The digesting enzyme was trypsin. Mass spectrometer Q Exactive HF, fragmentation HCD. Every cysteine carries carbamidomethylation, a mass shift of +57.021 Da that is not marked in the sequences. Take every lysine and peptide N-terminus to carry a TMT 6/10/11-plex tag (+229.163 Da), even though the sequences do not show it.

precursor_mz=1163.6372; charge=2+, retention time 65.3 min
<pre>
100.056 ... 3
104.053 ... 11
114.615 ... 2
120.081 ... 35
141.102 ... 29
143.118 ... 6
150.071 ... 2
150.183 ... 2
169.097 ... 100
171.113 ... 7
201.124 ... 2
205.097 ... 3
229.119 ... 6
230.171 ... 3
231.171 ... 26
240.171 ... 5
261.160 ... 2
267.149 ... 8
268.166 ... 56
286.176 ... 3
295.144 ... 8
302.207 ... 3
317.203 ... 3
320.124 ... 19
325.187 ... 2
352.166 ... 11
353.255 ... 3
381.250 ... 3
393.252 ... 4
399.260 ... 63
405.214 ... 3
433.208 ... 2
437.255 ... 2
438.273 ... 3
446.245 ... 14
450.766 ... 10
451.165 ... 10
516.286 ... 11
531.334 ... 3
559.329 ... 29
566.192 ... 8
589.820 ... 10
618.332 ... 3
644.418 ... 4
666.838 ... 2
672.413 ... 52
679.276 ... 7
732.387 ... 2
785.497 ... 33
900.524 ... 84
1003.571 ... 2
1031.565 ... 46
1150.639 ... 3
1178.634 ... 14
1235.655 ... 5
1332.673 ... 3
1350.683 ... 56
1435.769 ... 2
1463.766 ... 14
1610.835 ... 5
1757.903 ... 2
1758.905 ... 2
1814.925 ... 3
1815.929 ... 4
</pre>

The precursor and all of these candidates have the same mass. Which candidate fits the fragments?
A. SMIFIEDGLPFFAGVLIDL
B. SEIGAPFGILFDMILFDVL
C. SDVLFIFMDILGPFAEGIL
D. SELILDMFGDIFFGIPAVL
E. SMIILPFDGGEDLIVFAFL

D, peptide SELILDMFGDIFFGIPAVL. The b and y ion matches total 2 for A, 4 for B, 2 for C, 17 for D and 1 for E.

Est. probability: 99%
Assignments: PA internal (169.097) | b6 (900.524) | y4 (399.260) | b10 (1350.683) | GIP internal (268.166) | b4 (672.413) | b7 (1031.565) | imm. F (120.081) | b5 (785.497) | b3 (559.329) | PA-CO internal (141.102) | y2 (231.171) | FGD internal (320.124) | b2 (446.245) | b11 (1463.766) | b8 (1178.634) | imm. M (104.053) | FFG internal (352.166) | DMFG internal (451.165) | FF internal (295.144) | FF-CO internal (267.149) | GI internal (171.113) | LD internal (229.119) | GI-CO internal (143.118) | b9 (1235.655) | b12 (1610.835) | a4 (644.418) | b14 isotope (1815.929) | whole tag (230.171) | y3 (302.207) | a3 (531.334) | a8 (1150.639) | b14 (1814.925) | b1 (317.203) | y4-H2O (381.250) | FG internal (205.097) | b10-H2O (1332.673) | b13 isotope (1758.905) | FGDI internal (433.208) | IF internal (261.160) | a11 (1435.769) | a7 (1003.571) | LD-CO internal (201.124) | b13 (1757.903)